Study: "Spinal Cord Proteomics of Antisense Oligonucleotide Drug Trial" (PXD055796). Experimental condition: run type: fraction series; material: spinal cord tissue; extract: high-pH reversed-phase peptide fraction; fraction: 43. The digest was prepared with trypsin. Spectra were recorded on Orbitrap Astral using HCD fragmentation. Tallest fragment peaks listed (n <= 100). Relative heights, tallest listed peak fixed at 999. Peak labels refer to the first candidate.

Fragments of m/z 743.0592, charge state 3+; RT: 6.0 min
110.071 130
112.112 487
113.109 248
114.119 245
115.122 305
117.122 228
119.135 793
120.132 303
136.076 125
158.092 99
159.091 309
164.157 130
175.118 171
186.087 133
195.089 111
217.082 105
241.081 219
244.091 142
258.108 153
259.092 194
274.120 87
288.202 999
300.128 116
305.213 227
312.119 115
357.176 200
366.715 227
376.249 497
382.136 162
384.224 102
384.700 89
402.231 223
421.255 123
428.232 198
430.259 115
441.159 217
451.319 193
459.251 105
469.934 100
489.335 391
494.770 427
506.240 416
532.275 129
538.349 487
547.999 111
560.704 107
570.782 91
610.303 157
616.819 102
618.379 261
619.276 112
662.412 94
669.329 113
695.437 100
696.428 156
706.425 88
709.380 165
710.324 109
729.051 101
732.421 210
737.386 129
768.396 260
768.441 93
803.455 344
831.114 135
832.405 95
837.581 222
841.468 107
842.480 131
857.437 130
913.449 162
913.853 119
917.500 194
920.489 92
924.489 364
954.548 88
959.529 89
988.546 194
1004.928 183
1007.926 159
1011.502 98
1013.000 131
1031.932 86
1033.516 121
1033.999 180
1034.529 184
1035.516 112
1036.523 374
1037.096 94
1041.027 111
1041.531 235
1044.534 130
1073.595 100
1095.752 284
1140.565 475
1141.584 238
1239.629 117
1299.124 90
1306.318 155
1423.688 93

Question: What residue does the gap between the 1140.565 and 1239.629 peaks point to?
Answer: The observed gap, 99.064, agrees with the residue mass of valine (V), 99.068.

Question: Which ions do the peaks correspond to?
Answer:
ion	m/z
y1 +R	175.118
y2 +L	288.202
y4 +ED	532.275
y5 +H	669.329
y6 +V	768.396
y6^2	384.700
y8 +GV	924.489
y10 +SE	1140.565
y10^2	570.782
y11 +V	1239.629
b1 +[TMTpro]-A	376.249
b2 +L	489.335
b3 +E	618.379
b4 +N	732.421
b5 +A	803.455
b6 +N	917.500
b7 +A	988.546
y1-NH3	158.092
y9-H2O	1035.516
precursor-NH3^3	737.386
int NAN	300.128
int LEN	357.176
int HED	382.136
immonium H	110.071
tag ion	305.213

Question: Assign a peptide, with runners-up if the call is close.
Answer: {"[TMTpro]-ALENANAVSEGVVHEDLR": 0.99}

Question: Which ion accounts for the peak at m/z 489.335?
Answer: m/z 489.335 represents b2, namely the first 2 residues (AL), charge 1+.

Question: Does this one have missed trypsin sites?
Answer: None present.